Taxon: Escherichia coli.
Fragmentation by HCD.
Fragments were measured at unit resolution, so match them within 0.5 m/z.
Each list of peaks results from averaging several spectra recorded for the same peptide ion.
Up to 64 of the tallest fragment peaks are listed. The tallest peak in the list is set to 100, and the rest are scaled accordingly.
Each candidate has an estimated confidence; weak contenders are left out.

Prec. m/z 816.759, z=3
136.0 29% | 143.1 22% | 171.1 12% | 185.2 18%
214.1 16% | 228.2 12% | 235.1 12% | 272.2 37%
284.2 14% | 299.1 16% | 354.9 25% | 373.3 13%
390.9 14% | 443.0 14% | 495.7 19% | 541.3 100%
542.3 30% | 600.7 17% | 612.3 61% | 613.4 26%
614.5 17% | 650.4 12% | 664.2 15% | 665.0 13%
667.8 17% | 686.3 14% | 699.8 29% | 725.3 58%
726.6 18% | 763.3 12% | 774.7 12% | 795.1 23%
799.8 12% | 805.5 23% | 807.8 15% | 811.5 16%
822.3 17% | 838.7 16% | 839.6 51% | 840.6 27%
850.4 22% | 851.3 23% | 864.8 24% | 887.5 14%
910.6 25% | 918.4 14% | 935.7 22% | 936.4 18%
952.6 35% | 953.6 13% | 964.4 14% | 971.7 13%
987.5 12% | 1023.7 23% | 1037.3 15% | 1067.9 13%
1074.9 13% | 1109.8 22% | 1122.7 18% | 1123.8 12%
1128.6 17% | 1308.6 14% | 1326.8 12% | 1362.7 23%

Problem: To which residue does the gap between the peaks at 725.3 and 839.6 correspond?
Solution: The spacing comes out at 114.3. That corresponds to asparagine (N), residue mass 114.0.

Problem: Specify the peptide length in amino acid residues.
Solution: Peptide length = 23 residues.

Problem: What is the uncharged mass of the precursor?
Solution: 2447.255 Da, found by subtracting 1.00728 from the m/z and multiplying the difference by 3.

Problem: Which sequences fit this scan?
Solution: EALM(+15.99)GVM(+15.99)GDKYVVALNLAPATPR
Confidence: near certain

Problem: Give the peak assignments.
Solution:
mz,ion
272.2,y2
373.3,y3
541.3,y5
542.3,y5 M+1
612.3,y6
613.4,y6 M+1
664.2,b12(2+)
725.3,y7
805.5,b15(2+) or y15-H2O(2+)
839.6,y8
840.6,y8 M+1
918.4,b9-H2O
936.4,b9
952.6,y9
953.6,y9 M+1
1023.7,y10
1122.7,y11
1123.8,y11 M+1
1128.6,b22-H2O(2+)
1308.6,b12-H2O
1326.8,b12